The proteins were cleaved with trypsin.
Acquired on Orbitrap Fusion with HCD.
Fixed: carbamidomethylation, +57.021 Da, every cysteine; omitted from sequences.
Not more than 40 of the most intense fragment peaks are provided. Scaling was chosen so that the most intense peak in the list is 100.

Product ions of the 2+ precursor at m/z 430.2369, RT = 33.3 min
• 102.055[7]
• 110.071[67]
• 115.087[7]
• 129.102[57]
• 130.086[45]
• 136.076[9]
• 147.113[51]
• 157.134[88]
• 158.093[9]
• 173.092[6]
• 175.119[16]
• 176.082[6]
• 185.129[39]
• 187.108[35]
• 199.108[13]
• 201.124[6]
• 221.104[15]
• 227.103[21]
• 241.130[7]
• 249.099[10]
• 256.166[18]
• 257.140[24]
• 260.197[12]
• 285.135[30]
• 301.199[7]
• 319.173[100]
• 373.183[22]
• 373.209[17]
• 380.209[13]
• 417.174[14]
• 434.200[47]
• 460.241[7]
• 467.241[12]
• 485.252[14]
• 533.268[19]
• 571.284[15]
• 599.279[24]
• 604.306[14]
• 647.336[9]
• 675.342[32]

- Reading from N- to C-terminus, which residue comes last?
  Arginine (R)

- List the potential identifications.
  AIAAVDSGR (almost certain, 99%)

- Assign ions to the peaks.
  157.134 a2; 158.093 y1-NH3; 175.119 y1; 185.129 b2; 256.166 b3; 319.173 y3; 417.174 y4-NH3; 434.200 y4; 533.268 y5; 604.306 y6; 675.342 y7

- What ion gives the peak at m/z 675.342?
  Identity of m/z 675.342: y7 - the last 7 residues (AAVDSGR), charge 1+.

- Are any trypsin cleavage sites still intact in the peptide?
  The peptide contains none.

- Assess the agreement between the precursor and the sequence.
  By calculation the m/z is 430.2352, which means an error of +3.9 ppm.